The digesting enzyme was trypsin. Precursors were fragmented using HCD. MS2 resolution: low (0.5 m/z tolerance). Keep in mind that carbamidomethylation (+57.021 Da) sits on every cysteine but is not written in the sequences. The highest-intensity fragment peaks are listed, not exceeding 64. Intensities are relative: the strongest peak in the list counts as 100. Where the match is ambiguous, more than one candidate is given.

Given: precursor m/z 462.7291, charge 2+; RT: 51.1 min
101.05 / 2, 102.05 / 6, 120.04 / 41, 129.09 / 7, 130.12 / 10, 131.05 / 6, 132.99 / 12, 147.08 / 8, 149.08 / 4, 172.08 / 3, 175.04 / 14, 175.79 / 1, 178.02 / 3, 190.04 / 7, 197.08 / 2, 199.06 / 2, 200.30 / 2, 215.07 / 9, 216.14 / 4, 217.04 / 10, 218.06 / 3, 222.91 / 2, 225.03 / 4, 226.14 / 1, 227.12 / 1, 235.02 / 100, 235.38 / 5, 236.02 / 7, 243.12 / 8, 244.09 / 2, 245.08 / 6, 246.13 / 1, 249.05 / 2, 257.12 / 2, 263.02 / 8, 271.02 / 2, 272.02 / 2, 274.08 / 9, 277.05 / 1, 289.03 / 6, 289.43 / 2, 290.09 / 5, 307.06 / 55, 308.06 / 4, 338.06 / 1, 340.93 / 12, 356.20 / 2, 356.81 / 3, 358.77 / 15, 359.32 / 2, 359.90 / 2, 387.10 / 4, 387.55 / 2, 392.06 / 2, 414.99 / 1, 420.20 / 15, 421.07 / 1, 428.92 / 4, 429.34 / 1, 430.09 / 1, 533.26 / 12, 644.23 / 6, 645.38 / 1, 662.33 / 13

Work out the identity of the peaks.
| m/z | ion |
|---|---|
| 147.08 | y1 |
| 307.06 | y2 |
| 420.20 | y3 |
| 533.26 | y4 |
| 662.33 | y5 |
| 263.02 | b2 |
| 392.06 | b3 |
| 129.09 | y1-H2O |
| 130.12 | y1-NH3 |
| 289.03 | y2-H2O |
| 644.23 | y5-H2O |
| 245.08 | b2-H2O |
| 235.02 | a2 |
| 120.04 | F immonium |
| 421.07 | y3 isotope |

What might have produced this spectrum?
DFELLCK - high, 99%

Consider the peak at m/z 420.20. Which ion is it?
The signal at m/z 420.20 corresponds to y3, namely the last 3 residues (LCK), charge 1+.

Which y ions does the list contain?
y1, y2, y3, y4 and y5.

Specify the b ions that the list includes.
b2 and b3.

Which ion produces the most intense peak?
m/z 235.02 is due to a2, that is, the first 2 residues (DF), charge 1+, minus CO.